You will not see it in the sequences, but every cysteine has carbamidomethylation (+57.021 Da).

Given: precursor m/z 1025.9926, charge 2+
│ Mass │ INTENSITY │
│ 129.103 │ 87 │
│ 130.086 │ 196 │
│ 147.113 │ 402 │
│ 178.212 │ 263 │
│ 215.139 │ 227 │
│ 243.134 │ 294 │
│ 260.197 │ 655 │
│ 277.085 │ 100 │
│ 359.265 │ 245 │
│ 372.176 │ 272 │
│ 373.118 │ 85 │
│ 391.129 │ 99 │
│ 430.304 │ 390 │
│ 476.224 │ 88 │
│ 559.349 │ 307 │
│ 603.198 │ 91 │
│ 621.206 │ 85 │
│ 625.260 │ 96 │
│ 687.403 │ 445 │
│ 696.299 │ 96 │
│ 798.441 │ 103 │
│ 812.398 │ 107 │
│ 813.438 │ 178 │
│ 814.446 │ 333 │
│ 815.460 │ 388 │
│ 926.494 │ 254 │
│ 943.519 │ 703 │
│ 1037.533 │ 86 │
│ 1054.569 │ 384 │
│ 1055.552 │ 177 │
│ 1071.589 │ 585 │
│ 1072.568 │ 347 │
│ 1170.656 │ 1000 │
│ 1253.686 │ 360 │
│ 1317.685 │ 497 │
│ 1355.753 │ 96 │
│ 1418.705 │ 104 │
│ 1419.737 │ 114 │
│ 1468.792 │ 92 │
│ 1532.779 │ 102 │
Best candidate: IEEM(ox)NTM(ox)VQQQQEAVIK
How sure: confident
Other contenders: none
Mods: oxidation on M4 and oxidation on M7
Formula: C84H143N23O32S2
Error: -0.2 ppm
Bonds covered: 14 of 16
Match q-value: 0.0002
Source protein: V-type proton ATPase subunit G (LOC113493730, A0A7E5VH41)
Location: 81-97
Neutral mass: 2049.971 Da
Order not fixed by the main ion series: I1-E2, N5-T6
Peak annotations: 129.10 [y1-H2O]; 130.09 [y1-NH3]; 147.11 [y1]; 215.14 [a2]; 243.13 [b2]; 260.20 [y2]; 277.09 [int. EM(ox)]; 359.27 [y3]; 372.18 [b3]; 373.12 [int. EM(ox)N-H2O]; 391.13 [int. EM(ox)N]; 430.30 [y4]; 559.35 [y5]; 687.40 [y6]; 798.44 [y7-NH3]; 815.46 [y7]; 926.49 [y8-NH3]; 943.52 [y8]; 1054.57 [y9-NH3]; 1071.59 [y9]; 1170.66 [y10]; 1253.69 [y11-CH4SO]; 1317.69 [y11]; 1532.78 [y13]

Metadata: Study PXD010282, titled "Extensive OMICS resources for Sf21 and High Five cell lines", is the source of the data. Organisms in this study: Spodoptera frugiperda and Trichoplusia ni. Experimental condition: strain: High Five; material: cells; extract: tryptic peptides, high pH reversed-phase prefractionated; method: MaxQuant Andromeda peak list, HCD FTMS. Digested with trypsin. Where isotope peaks gave a fragment's charge, it was converted to its singly charged m/z.